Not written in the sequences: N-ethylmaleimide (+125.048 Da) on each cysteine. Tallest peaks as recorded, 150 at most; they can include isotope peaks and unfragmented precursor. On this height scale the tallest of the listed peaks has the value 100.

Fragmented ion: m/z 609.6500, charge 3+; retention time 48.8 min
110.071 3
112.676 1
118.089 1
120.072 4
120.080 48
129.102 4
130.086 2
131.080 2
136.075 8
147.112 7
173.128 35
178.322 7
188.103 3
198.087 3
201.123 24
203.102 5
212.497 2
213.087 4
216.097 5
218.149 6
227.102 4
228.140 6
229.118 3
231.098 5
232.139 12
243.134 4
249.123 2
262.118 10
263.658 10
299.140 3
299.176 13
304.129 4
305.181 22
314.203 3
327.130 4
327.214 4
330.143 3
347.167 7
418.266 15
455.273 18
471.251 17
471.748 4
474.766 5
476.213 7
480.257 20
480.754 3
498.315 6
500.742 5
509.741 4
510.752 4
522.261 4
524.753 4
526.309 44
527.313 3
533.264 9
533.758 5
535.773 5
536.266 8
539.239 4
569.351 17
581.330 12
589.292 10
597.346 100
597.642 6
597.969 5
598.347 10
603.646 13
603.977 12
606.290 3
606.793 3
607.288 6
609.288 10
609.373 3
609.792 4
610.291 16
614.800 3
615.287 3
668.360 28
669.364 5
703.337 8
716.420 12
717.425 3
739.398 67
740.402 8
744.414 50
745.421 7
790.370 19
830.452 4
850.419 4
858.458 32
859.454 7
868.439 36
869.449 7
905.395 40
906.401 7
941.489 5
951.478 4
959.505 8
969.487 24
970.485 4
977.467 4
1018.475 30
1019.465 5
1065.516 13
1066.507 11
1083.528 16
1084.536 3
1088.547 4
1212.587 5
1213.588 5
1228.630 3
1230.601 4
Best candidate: RAVQAAFNTEASYLSAK [99%]
Modifications: none
Molecular formula: C80H127N23O26
Calculated mass: 1825.9323 Da
Share of listed intensity explained: 72%
Bond coverage: 14 of 16
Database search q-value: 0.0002
Neutral mass: 1825.928 Da
Residues the ladder does not order: R1-V3
Annotation: b6 (597.35), y7 (739.40), b7 (744.41), imm. F (120.08), b5 (526.31), y8 (868.44), b8 (858.46), y6 (668.36), y2-NH3 (201.12), y9 (969.49), y3 (305.18), b9++ (480.26), b4 (455.27), a6 (569.35), b9-H2O++ (471.25), y10 (1083.53), y4 (418.27), b6++ (299.18), precursor-H2O+++ (603.65), y10-H2O (1065.52), a7 (716.42), precursor-H2O+++ iso1 (603.98), y5 (581.33), FN internal (262.12), b6 iso1 (598.35), b5++ (263.66), y10-H2O++ (533.26), y7 iso1 (740.40), imm. Y (136.08), b10-NH3++ (536.27), b9 (959.51), b8 iso1 (859.45), y1 (147.11), b7 iso1 (745.42), y8 iso1 (869.45), y2 (218.15), b4++ (228.14), a5 (498.32), y11-NH3++ (607.29), b9-H2O (941.49), TE internal (231.10), NT internal (216.10), y6 iso1 (669.36), b10-H2O++ (535.77), y11-H2O (1212.59), y10-NH3++ (533.76), TE-CO internal (203.10), y11-H2O iso1 (1213.59), y11 (1230.60), y9 iso1 (970.49), y1-H2O (129.10), b9-H2O++ iso1 (471.75), y9-H2O (951.48), b10 (1088.55), b3 (327.21), TE-H2O internal (213.09), NT-H2O internal (198.09), y10 iso1 (1084.54), b5 iso1 (527.31), NT-CO internal (188.10), b12-H2O++ (614.80), a7 iso1 (717.43), y1-NH3 (130.09)
Likely also present: SLLDSNLEDGR (2+), giving y2 (232.14), y3 (347.17), y4 (476.21), y5 (589.29), y6 (703.34), y7 (790.37), y8 (905.40), y9 (1018.48)

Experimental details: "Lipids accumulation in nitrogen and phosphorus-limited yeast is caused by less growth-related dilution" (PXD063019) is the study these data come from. Organisms in this study: Yarrowia lipolytica and Rhodotorula toruloides. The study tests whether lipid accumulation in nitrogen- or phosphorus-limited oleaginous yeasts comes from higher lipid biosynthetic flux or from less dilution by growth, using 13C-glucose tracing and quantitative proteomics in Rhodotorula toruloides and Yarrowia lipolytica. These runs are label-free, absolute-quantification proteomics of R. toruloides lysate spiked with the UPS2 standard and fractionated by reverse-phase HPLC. Cryomilled cells lysed in SDS, reduced, NEM-alkylated, methanol-chloroform precipitated, UPS2 spiked, LysC/trypsin digested, medium-pH reverse-phase fractionated into 24 fractions; label-free DDA on nLC-1200 with Orbitrap Fusion Lumos, 90-min gradient. The sample was digested using trypsin. Peptide fragmentation: HCD.